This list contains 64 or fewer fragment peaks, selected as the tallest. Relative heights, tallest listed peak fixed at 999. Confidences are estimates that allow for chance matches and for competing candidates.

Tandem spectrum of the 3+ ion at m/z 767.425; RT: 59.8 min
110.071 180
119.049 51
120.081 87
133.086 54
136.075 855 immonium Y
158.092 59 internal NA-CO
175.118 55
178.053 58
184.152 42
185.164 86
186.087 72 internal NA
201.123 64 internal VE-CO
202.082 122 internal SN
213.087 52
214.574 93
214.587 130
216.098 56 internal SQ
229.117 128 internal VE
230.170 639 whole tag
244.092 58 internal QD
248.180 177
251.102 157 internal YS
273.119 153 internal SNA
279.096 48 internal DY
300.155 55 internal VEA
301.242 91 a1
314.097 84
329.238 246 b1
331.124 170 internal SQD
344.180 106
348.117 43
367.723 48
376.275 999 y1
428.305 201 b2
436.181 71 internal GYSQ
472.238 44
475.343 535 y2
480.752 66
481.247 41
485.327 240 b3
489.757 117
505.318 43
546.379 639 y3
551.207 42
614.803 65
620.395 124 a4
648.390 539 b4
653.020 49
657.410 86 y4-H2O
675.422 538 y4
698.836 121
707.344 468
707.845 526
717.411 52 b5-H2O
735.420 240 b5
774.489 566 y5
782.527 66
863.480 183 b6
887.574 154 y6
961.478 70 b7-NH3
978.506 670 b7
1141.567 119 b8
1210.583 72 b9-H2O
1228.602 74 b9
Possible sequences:
  (tmt)-VVGYSQDYSNAIVEAVK(tmt) (confident)
Calculated mass: 2299.2466 Da
Bonds covered: 15 of 16
Neutral mass: 2299.253 Da
Order not shown by the fragments: N10-A11

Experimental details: The sample was digested using trypsin.